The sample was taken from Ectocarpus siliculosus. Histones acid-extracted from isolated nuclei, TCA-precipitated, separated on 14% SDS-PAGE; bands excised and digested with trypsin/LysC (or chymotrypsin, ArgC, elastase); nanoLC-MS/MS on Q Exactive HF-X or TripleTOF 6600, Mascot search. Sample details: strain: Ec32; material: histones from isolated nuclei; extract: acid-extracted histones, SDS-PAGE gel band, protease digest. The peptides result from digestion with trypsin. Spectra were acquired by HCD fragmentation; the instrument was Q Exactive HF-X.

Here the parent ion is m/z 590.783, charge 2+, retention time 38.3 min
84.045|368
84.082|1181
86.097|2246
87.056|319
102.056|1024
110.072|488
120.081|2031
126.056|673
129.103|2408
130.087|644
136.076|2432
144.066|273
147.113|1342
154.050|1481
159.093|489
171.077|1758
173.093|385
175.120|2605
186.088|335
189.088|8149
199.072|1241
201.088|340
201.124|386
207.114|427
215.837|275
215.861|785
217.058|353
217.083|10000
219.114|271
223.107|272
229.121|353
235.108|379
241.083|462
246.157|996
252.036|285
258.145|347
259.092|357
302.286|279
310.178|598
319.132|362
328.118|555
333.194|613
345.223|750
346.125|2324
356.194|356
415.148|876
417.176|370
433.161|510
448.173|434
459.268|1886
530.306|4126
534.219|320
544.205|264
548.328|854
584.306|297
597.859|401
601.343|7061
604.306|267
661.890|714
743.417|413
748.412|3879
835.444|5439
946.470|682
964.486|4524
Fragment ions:
mz,ion
84.05,E-H2O immonium
87.06,N immonium
102.06,E immonium
120.08,F immonium
175.12,y1
186.09,int. AN
189.09,a2
199.07,b2-H2O
207.11,int. SF-CO
217.08,b2
219.11,int. FA
235.11,int. SF
241.08,int. EE-H2O
246.16,y2
259.09,int. EE
328.12,b3-H2O
345.22,y3
346.13,b3
356.19,int. AANV
415.15,b4-H2O
433.16,b4
459.27,y4
530.31,y5
601.34,y6
748.41,y7
835.44,y8
946.47,y9-H2O
964.49,y9
Suggested sequence: SEESFAANVAR
Conf.: almost certain
Modifications: none | Share of listed intensity explained: 71% | Cleavages seen: 9 of 10 | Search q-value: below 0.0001 | Taxon: Ectocarpus siliculosus | Observed mass: 1179.551 Da